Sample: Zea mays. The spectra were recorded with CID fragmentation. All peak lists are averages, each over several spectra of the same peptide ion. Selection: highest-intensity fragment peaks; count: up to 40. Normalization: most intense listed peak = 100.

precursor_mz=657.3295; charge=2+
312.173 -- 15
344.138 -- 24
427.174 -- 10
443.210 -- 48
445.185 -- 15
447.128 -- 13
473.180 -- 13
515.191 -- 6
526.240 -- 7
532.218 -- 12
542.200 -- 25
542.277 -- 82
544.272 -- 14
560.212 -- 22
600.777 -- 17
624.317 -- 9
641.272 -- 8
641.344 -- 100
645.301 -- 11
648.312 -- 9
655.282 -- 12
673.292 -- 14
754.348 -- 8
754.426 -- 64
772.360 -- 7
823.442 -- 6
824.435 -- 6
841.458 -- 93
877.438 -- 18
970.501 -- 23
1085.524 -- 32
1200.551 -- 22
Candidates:
* LDDESLVVMHR: very high, 99%
Modifications: none
Formula: C55H92N16O19S
Cleavages seen: 9 of 10
Assignments: 312.173 [y2]; 443.210 [y3]; 542.277 [y4]; 641.344 [y5]; 754.426 [y6]; 841.458 [y7]; 970.501 [y8]; 1085.524 [y9]; 1200.551 [y10]; 600.777 [y10 2+]; 344.138 [b3]; 473.180 [b4]; 560.212 [b5]; 673.292 [b6]; 772.360 [b7]; 624.317 [y5-NH3]; 823.442 [y7-H2O]; 824.435 [y7-NH3]; 542.200 [b5-H2O]; 655.282 [b6-H2O]; 754.348 [b7-H2O]; 445.185 [a4]; 532.218 [a5]; 645.301 [a6]; 648.312 [precursor-H2O 2+]; 447.128 [int. DDES]